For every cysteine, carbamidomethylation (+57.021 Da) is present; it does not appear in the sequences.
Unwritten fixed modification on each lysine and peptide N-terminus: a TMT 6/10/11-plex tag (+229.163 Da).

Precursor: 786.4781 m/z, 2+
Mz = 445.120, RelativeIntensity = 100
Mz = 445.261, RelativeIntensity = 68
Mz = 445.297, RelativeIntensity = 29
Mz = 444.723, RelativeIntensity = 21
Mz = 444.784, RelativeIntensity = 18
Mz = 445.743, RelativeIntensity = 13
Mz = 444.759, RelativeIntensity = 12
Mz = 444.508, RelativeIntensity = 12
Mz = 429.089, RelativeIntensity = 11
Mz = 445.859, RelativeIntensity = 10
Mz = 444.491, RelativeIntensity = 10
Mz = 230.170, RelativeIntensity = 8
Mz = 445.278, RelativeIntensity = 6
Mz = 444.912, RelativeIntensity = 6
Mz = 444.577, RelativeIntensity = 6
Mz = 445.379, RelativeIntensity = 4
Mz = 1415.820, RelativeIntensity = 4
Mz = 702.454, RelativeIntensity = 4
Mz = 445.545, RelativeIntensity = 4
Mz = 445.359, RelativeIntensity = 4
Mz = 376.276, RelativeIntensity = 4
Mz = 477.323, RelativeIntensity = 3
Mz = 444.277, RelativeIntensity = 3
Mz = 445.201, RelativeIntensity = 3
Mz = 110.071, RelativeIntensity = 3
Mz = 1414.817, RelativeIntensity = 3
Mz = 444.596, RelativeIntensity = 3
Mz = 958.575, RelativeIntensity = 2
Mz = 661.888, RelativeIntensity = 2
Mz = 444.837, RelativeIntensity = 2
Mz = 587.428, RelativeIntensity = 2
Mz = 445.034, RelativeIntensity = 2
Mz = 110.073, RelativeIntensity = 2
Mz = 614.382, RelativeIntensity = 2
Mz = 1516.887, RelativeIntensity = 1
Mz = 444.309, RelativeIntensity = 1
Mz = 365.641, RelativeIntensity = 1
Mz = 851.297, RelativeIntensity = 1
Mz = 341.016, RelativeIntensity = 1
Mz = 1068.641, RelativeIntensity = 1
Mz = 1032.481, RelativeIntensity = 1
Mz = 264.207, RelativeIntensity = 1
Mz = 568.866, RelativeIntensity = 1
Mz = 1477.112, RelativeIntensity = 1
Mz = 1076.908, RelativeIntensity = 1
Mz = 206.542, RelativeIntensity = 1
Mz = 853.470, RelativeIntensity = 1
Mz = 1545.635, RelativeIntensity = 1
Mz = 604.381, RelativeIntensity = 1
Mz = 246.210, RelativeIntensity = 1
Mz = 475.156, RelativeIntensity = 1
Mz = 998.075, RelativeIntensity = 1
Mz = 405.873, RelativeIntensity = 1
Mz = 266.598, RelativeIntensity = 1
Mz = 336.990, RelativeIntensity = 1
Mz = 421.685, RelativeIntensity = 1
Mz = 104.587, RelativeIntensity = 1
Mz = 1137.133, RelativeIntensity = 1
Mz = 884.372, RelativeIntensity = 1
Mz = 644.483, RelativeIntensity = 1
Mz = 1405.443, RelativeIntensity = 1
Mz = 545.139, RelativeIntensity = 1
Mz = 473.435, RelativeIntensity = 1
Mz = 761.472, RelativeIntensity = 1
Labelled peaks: 110.071 is H immonium | 230.170 is whole tag | 376.276 is y1 | 477.323 is y2 | 587.428 is b1 | 614.382 is y3 | 702.454 is b2 | 853.470 is y5-NH3 | 958.575 is b4
Candidates, best first:
  KDQQHTK - low

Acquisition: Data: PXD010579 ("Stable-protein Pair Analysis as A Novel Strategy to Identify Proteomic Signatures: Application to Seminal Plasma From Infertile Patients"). The sample was sourced from Homo sapiens. Sample details: material: seminal plasma. Enzymatic digestion was performed using trypsin. Instrument = LTQ Orbitrap Velos; fragmentation = HCD.